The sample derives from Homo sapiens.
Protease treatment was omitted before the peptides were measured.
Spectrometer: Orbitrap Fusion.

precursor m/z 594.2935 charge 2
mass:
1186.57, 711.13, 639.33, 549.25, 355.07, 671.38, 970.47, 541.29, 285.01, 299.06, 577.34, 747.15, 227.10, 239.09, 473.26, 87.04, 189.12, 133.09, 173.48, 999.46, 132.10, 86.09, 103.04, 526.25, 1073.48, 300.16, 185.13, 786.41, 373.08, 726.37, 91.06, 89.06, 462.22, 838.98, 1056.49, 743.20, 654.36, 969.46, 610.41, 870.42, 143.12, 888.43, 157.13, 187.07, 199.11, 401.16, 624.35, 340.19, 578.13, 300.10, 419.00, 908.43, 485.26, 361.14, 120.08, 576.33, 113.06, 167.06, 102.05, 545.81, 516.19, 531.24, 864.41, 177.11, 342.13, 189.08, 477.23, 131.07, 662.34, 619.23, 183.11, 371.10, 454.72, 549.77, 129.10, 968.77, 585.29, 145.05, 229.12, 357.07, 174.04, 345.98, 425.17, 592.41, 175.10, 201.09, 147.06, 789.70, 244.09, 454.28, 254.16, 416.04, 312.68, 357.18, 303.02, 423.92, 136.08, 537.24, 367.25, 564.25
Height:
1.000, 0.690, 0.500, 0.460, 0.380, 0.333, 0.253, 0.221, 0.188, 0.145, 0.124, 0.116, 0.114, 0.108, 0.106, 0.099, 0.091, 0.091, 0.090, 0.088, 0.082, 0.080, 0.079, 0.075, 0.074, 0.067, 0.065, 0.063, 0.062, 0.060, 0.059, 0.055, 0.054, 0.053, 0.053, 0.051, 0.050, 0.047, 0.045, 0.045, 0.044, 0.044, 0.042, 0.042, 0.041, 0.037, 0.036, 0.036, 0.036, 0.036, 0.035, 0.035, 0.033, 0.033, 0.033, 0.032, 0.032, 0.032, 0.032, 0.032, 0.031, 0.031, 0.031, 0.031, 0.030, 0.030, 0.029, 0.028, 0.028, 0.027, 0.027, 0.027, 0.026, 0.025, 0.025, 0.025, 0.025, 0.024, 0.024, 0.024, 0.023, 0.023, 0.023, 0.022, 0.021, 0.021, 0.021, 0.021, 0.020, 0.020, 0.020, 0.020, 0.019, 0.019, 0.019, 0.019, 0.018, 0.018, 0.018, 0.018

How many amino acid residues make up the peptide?
Residues: 12.

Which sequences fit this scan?
ALDPEISSGEGL
Probability: 99%

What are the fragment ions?
b6 at 639.33, y6 at 549.25, y2 at 189.12, b10 at 999.46, y1 at 132.10, imm(L/I) at 86.09, b5 at 526.25, b3 at 300.16, b2 at 185.13, b7 at 726.37, y5 at 462.22, b11 at 1056.49, b9 at 870.42, y9 at 888.43, a2 at 157.13, internal PEI at 340.19, internal SSGE at 361.14, imm(E) at 102.05, y6-H2O at 531.24, internal DPE at 342.13, y7 at 662.34, p-H2O++ at 585.29, internal GEG at 244.09, y4-H2O at 357.18

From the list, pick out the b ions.
b2, b3, b5, b6, b7, b9, b10 and b11.